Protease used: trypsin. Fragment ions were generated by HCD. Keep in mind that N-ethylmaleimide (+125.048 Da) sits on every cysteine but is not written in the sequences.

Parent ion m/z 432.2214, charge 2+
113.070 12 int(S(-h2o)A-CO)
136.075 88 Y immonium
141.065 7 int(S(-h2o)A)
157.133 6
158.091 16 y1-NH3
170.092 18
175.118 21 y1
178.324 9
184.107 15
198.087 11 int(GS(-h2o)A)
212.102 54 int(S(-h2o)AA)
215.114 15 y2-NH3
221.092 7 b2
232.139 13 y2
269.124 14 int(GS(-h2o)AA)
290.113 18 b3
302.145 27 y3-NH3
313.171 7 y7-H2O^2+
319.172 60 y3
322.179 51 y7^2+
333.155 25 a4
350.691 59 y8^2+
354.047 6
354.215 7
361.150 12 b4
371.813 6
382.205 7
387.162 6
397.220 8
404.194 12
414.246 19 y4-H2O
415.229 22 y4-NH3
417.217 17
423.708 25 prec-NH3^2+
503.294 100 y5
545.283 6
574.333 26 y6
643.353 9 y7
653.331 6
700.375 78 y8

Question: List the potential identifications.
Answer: YGS(-h2o)AAISGR [fairly high, 90%]

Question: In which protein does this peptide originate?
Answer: RRM domain-containing protein (AAT19DRAFT_12053, A0A2T0AF58, Rhodotorula toruloides), residues 205 to 213; it is shared, with other genes numbering 3.

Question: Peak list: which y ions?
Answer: y1, y2, y3, y5, y6, y7 and y8.

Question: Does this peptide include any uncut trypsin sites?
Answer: None present.

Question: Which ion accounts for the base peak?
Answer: Peak m/z 503.294 -> y5: the last 5 residues (AISGR), charge 1+.